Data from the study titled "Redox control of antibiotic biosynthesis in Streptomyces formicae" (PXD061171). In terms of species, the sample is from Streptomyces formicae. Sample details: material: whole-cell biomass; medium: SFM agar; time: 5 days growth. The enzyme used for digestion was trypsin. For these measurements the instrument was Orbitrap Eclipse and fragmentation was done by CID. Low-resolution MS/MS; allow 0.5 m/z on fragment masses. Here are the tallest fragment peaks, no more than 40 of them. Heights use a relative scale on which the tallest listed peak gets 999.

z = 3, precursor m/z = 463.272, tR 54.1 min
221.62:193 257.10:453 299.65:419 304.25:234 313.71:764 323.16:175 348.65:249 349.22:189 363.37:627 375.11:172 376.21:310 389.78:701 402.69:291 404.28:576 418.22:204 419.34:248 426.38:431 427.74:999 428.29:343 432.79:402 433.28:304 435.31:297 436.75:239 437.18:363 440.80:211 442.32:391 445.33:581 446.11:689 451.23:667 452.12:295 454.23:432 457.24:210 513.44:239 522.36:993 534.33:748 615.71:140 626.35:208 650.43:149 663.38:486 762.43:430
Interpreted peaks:
437.18 → y(3)
534.33 → y(4)
663.38 → y(5)
762.43 → y(6)
442.32 → b(1)
221.62 → b(1)++
513.44 → b(2)
626.35 → b(3)
313.71 → b(3)++
363.37 → b(4)++
427.74 → b(5)++
323.16 → y(5)-H2O++
457.24 → p-H2O+++
Match: [+304.2071]-HALVEPYVR (99%)
Calculated mass: 1386.7944 Da
Share of listed intensity explained: 36%
Species: Streptomyces formicae
Residues the ladder does not order: Y7-R9